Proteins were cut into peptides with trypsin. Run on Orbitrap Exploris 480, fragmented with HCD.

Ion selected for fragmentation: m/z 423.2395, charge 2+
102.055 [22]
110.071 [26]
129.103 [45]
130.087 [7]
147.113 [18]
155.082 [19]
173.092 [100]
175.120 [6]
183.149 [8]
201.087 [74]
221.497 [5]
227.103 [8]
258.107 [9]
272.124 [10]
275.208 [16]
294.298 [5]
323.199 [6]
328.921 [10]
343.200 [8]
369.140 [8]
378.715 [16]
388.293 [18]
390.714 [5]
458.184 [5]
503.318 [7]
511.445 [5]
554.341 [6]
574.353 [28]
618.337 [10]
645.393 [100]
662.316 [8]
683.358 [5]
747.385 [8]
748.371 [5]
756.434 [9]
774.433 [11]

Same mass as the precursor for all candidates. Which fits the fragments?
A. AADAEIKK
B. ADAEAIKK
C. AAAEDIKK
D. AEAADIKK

Answer: D
How many b and y ions does each candidate match? 6 for A, 6 for B, 6 for C and 11 for D.

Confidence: 0.99
Marked peaks:
mz,ion
147.113,y1
275.208,y2
388.293,y3
503.318,y4
574.353,y5
645.393,y6
323.199,y6^2+
774.433,y7
201.087,b2
272.124,b3
458.184,b5
129.103,y1-H2O
130.087,y1-NH3
756.434,y7-H2O
378.715,y7-H2O^2+
173.092,a2
258.107,int AAD
102.055,imm(E)